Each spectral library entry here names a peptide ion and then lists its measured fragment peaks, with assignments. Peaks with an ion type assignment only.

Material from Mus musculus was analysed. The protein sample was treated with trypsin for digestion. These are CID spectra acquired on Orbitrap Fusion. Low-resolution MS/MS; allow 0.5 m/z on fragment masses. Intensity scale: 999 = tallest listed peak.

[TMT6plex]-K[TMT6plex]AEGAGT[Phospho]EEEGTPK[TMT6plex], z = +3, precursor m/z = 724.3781
473.31(86) [y2]
474.24(24) [y2+i]
528.67(144) [b7-H3PO4^2]
593.07(39) [b8-H3PO4^2]
631.35(38) [y4]
632.34(19) [y4+i]
657.66(45) [b9-H3PO4^2]
692.11(999) [parent-H3PO4^3]
706.61(33) [b9^2]
801.34(36) [b12-H3PO4^2]
1018.47(23) [y7]
Est. probability: 99%

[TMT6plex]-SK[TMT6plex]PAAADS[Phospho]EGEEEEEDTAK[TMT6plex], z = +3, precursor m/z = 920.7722
337.73(36) [b2^2]
376.27(31) [y1]
548.42(54) [y3]
549.53(24) [y3+i]
550.41(88) [b7^2]
584.87(37) [b8-H3PO4^2]
649.59(40) [b9-H3PO4^2]
791.69(24) [b11^2]
807.32(34) [b12-H3PO4^2]
871.72(129) [b13-H3PO4^2]
888.23(999) [parent-H3PO4^3]
984.76(22) [b6]
1050.49(26) [y7]
1051.51(18) [y7+i]
1058.25(63) [b16-H3PO4^2]
1106.86(54) [b16^2]
1179.40(26) [y8]
Est. probability: 99%

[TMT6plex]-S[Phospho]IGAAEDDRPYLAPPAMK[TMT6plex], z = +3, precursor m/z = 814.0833
686.89(104) [y10^2]
744.31(269) [y11^2]
772.77(139) [y5]
781.53(999) [parent-H3PO4^3]
802.21(47) [y12^2]
953.56(91) [b7]
1022.61(40) [y17^2]
1068.63(39) [b8]
Est. probability: 99%